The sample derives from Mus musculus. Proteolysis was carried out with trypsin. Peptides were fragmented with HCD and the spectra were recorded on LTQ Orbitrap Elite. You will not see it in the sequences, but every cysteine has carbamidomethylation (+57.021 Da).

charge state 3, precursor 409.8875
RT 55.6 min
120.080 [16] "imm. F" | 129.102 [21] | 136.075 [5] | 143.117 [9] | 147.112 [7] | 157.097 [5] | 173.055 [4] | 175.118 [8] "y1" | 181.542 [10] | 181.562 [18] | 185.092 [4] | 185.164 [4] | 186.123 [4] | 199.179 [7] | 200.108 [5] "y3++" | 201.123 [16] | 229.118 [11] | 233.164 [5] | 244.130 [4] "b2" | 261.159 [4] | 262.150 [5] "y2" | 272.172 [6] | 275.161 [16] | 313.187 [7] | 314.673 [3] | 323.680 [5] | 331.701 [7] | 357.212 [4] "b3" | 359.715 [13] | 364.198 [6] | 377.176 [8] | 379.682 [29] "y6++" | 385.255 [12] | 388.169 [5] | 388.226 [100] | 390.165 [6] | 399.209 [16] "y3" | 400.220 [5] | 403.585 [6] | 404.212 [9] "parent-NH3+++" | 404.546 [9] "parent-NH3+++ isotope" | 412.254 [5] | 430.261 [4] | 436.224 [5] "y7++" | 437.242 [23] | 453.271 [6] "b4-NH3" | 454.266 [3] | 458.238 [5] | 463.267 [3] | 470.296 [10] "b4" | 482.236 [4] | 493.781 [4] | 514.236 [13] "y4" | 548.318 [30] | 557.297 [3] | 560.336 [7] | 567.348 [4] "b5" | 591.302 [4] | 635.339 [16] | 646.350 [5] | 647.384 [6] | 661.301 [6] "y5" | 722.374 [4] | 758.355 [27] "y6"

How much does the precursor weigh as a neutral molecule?
Multiplying (m/z − 1.00728) by 3 gives a neutral mass of 1226.641 Da.

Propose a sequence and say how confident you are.
KDILPFDHSR 0.99

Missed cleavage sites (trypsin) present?
The enzyme failed to cut after K1, giving a count of 1.

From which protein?
Tyrosine-protein phosphatase non-receptor type 12 (Ptpn12, P35831), residues 65 to 74.